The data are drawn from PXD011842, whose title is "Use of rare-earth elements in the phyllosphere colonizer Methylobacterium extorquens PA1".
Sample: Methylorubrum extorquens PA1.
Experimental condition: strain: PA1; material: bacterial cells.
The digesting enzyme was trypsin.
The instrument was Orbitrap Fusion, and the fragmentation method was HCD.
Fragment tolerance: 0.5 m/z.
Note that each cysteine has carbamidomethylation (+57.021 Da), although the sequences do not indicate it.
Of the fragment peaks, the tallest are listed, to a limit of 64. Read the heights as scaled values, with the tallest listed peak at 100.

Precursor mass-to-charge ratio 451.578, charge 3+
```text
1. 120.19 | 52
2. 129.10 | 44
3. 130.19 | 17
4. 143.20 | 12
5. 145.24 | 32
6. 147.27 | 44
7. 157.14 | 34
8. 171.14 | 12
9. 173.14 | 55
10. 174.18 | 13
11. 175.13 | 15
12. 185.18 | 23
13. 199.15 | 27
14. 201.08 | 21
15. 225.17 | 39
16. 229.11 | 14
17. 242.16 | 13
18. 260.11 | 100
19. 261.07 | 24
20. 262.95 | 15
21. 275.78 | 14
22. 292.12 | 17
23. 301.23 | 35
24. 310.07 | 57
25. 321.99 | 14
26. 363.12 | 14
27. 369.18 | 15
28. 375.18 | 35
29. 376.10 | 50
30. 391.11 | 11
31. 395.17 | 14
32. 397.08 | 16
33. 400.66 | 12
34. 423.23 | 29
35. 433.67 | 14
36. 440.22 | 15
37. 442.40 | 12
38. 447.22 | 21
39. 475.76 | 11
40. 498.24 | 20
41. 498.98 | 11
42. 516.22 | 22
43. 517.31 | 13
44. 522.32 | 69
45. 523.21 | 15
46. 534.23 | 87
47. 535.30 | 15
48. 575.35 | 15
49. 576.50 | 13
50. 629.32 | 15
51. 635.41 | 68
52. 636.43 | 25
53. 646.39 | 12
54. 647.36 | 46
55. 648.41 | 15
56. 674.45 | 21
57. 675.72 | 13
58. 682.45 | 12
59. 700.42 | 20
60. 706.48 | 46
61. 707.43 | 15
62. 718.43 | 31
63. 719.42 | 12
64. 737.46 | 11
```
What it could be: {"HSPPDLAIFDIK": "very strong, 99%"}
Theoretical neutral mass: 1351.7136 Da | Share of listed intensity explained: 49% | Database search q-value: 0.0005 | Protein match: Transcriptional regulatory protein ChvI (chvI, A0A1S1P5R7) | Position in protein: 43-54 | Order not shown by the fragments: H1-S2, P3-D5
Annotated peaks: imm F = 120.19 | y1-H2O = 129.10 | y1 = 147.27 | b2 = 225.17 | y2 = 260.11 | y3 = 375.18 | b5-H2O or y9++ = 516.22 | y4 = 522.32 | y4 isotope = 523.21 | b5 = 534.23 | b5 isotope = 535.30 | b6-H2O = 629.32 | y5 = 635.41 | y5 isotope = 636.43 | b6 = 647.36 | b6 isotope = 648.41 | b7-H2O = 700.42 | y6 = 706.48 | y6 isotope = 707.43 | b7 = 718.43 | b7 isotope = 719.42